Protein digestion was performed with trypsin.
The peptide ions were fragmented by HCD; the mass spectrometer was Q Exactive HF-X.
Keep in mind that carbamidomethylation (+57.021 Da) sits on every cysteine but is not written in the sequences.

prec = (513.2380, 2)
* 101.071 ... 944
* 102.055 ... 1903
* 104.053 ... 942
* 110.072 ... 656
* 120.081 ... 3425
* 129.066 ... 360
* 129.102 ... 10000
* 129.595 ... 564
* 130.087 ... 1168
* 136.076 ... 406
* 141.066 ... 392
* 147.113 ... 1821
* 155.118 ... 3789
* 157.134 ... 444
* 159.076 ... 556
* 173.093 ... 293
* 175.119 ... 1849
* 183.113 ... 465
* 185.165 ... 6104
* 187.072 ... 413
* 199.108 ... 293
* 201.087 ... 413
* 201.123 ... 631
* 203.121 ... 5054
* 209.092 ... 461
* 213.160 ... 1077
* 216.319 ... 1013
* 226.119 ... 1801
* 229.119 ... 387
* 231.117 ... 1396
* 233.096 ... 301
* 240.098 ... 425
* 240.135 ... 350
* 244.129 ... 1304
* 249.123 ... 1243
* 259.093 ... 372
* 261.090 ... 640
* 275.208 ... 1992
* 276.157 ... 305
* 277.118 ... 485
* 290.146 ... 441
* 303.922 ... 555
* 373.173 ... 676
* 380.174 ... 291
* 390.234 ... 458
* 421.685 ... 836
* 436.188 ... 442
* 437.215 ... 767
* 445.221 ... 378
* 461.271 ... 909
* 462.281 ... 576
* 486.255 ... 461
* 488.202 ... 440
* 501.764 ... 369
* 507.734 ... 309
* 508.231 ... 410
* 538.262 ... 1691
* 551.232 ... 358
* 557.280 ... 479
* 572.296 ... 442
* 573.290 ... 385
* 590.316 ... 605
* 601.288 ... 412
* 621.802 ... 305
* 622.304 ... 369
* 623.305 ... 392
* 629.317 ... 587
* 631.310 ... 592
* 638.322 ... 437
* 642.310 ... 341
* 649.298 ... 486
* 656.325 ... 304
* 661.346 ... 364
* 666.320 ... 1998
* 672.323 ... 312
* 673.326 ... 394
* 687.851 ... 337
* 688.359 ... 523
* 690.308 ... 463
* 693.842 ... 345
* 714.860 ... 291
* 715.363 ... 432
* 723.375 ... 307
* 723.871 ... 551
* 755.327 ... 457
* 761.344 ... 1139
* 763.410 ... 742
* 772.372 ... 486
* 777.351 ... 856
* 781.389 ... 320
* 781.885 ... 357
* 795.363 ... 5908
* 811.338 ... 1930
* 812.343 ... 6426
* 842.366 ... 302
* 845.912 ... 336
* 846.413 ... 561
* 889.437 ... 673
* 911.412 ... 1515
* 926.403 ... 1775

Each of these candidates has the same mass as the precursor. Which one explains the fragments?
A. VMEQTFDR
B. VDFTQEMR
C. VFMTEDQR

Selected: A, VMEQTFDR. Matched b and y ions stand at 8 for A, 2 for B and 2 for C.

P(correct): 99%
Interpreted peaks:
imm Q 101.071
imm E 102.055
imm M 104.053
imm F 120.081
y1+ 175.119
a2+ 203.121
b2+ 231.117
y2+ 290.146
y3+ 437.215
y4+ 538.262
y5-NH3+ 649.298
y5+ 666.320
y6-H2O+ 777.351
y6+ 795.363
y7+ 926.403